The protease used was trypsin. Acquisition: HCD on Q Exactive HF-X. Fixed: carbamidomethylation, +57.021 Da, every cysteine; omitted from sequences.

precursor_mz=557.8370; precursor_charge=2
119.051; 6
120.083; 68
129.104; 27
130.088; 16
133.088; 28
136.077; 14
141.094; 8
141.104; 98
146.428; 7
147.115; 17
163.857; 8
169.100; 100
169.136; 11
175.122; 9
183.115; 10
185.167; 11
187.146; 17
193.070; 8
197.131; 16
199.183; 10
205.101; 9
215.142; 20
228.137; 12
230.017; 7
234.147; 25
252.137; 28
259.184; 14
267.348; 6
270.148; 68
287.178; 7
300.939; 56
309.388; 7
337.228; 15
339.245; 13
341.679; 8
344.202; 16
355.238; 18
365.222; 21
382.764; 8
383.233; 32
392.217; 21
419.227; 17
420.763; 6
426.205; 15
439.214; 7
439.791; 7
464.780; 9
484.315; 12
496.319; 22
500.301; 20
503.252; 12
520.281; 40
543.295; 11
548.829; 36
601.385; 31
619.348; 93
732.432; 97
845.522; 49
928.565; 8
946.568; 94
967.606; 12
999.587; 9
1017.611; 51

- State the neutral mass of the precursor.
  A neutral mass of 1113.659 Da follows from (m/z − 1.00728) × 2.

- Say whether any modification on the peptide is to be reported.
  None to report.

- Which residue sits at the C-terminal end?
  Lysine, written K.

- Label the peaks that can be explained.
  {"y1 +K": 147.115, "y2 +S": 234.147, "y4 +SA": 392.217, "y5 +Q": 520.281, "y6 +V": 619.348, "y7 +L": 732.432, "y8 +L": 845.522, "y9 +T": 946.568, "y10 +A": 1017.611, "b2 +PA": 169.100, "b3 +T": 270.148, "b4 +L": 383.233, "b5 +L": 496.319, "y1-H2O": 129.104, "y1-NH3": 130.088, "y3-H2O": 287.178, "y5-NH3": 503.252, "y9-H2O": 928.565, "y9-H2O++": 464.780, "y10-H2O": 999.587, "y10-H2O++": 500.301, "b3-H2O": 252.137, "b4-H2O": 365.222, "a2": 141.104, "a4": 355.238, "precursor-H2O++": 548.829, "internal-TL-CO": 187.146, "internal-TL-H2O": 197.131, "internal-TL": 215.142, "internal-VQ": 228.137}

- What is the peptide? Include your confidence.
  PATLLVQSASK (prob. 99%)

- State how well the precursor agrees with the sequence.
  The calculated m/z equals 557.8270; accordingly, the error equals +18.0 ppm.

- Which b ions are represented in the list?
  b2, b3, b4 and b5.